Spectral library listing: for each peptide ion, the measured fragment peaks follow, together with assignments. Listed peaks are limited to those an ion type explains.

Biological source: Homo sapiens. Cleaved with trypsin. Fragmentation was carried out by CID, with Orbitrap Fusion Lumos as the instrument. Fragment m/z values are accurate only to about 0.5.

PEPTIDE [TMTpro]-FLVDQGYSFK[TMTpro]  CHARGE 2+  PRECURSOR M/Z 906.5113
451.3(0.83) y(1)+
565.4(0.35) b(2)+
598.5(0.22) y(2)+
664.4(0.37) b(3)+
685.4(0.31) y(3)+
779.6(0.84) b(4)+
780.5(0.24) b(4)+ isotope
848.5(0.29) y(4)+
897.7(1.00) parent-H2O++
964.5(0.23) b(6)+
1033.5(0.56) y(6)+
1034.5(0.29) y(6)+ isotope
1127.5(0.26) b(7)+
1130.6(0.22) y(7)-H2O+
1148.7(0.66) y(7)+
1149.8(0.36) y(7)+ isotope
1247.7(0.34) y(8)+
1360.8(0.26) y(9)+
1361.7(0.30) b(9)+
Confidence: secure, 99%

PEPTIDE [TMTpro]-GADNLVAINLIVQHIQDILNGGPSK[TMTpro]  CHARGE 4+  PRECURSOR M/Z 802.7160
318.4(0.32) y(3)++
451.4(0.37) y(1)+
452.4(0.08) y(1)+ isotope
538.4(0.15) y(2)+
635.5(1.00) y(3)+
636.5(0.40) y(3)+ isotope
643.7(0.30) b(10)++
692.5(0.26) y(4)+
693.5(0.14) y(4)+ isotope
749.6(0.46) y(5)+ or b(12)++
846.6(0.16) y(6)-NH3+ or a(6)+
863.6(0.21) y(6)+
864.6(0.12) y(6)+ isotope
882.4(0.15) b(14)++
938.5(0.12) b(15)++
1002.9(0.39) b(16)++
1117.0(0.62) b(18)++
1173.5(0.34) b(19)++
1287.6(0.29) b(22)++
Confidence: secure, 99%

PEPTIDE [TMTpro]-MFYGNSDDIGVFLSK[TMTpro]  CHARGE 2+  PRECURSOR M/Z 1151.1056
451.3(0.73) y(1)+
538.4(0.43) y(2)+
583.3(0.38) b(2)+
651.5(0.36) y(3)+
798.6(0.90) y(4)+
879.5(0.38) y(5)-H2O+
917.6(0.51) b(5)+
954.7(0.67) y(6)+
1067.7(0.81) y(7)+
1068.8(0.41) y(7)+ isotope
1182.8(0.86) y(8)+
1183.7(0.43) y(8)+ isotope
1234.6(1.00) b(8)+
1235.5(0.59) b(8)+ isotope
1347.6(0.63) b(9)+
1348.6(0.35) b(9)+ isotope
1384.7(0.49) y(10)+
1385.7(0.36) y(10)+ isotope
1404.7(0.43) b(10)+
1503.8(0.79) b(11)+
1504.7(0.37) b(11)+ isotope
1555.9(0.42) y(12)+
1650.8(0.47) b(12)+
1763.9(0.39) b(13)+
1851.0(0.43) b(14)+
Confidence: secure, 99%

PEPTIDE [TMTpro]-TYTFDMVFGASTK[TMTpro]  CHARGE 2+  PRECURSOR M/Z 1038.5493
451.3(0.60) y(1)+
639.5(0.28) y(3)+
767.5(0.53) y(5)+
914.7(1.00) y(6)+
932.5(0.75) b(5)+
933.5(0.25) b(5)+ isotope
1013.5(0.57) y(7)+
1029.8(0.84) parent-H2O++
1063.5(0.36) b(6)+
1064.5(0.19) b(6)+ isotope
1144.6(0.69) y(8)+
1145.8(0.50) y(8)+ isotope
1162.5(0.84) b(7)+
1163.6(0.61) b(7)+ isotope
1259.7(0.46) y(9)+
1309.6(0.42) b(8)+
1310.5(0.21) b(8)+ isotope
1366.7(0.21) b(9)+
1437.6(0.43) b(10)+
1438.6(0.18) b(10)+ isotope
1507.8(0.23) y(11)+
1670.9(0.21) y(12)+
Confidence: secure, 99%